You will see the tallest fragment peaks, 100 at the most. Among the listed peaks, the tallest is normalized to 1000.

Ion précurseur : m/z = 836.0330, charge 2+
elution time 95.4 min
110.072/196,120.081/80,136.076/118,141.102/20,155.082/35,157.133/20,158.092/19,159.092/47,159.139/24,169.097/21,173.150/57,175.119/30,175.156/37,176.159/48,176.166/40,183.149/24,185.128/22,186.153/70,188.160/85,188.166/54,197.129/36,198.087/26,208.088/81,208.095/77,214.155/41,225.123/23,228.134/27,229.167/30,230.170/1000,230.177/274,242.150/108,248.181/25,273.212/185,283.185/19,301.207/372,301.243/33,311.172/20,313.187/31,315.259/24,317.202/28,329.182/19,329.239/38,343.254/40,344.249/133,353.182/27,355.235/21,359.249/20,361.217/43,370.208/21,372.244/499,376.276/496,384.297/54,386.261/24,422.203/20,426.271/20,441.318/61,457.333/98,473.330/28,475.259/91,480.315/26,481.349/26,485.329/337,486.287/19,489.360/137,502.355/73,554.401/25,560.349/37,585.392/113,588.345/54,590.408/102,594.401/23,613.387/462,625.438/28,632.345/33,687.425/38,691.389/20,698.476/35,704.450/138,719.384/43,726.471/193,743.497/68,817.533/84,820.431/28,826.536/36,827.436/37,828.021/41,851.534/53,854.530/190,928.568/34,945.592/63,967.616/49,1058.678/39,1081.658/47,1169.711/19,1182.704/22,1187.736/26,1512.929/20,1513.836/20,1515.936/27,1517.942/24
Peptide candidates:
- [+229.1629]-AALQLQLNTIK[+229.1629] (0.99)
Chemical formula: C70[13C]8H137N17[15N]2O20; Calculated monoisotopic mass: 1670.0496 Da; Error: +1.1 ppm; Explained intensity: 65%; Bond coverage: 10 of 10; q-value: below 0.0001; Source protein: Dystonin (DST, Q03001); Protein's organism: Homo sapiens; Neutral mass: 1670.051 Da; Residues whose order the peaks leave open: none
Peak annotations: {"376.276": "y1", "489.360": "y2", "590.408": "y3", "704.450": "y4", "817.533": "y5", "945.592": "y6", "1058.678": "y7", "301.207": "b1", "372.244": "b2", "485.329": "b3", "613.387": "b4", "726.471": "b5", "854.530": "b6", "967.616": "b7", "1081.658": "b8", "1182.704": "b9", "359.249": "y1-17", "687.425": "y4-17", "928.568": "y6-17", "1169.711": "y8-17", "273.212": "a1", "344.249": "a2", "457.333": "a3", "585.392": "a4", "698.476": "a5", "826.536": "a6", "157.133": "internal AL-28", "185.128": "internal AL", "214.155": "internal LQ-28", "228.134": "internal LN", "242.150": "internal LQ", "311.172": "internal LNT-18", "313.187": "internal ALQ", "329.182": "internal LNT", "355.235": "internal LQL", "370.208": "internal QLQ", "426.271": "internal ALQL", "230.170": "whole tag"}

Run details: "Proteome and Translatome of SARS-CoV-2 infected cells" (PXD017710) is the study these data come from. The sample was prepared from Homo sapiens. Experimental condition: run type: fraction series; material: cells; fraction: 7. Enzyme: trypsin. Run on Q Exactive HF, fragmented with HCD.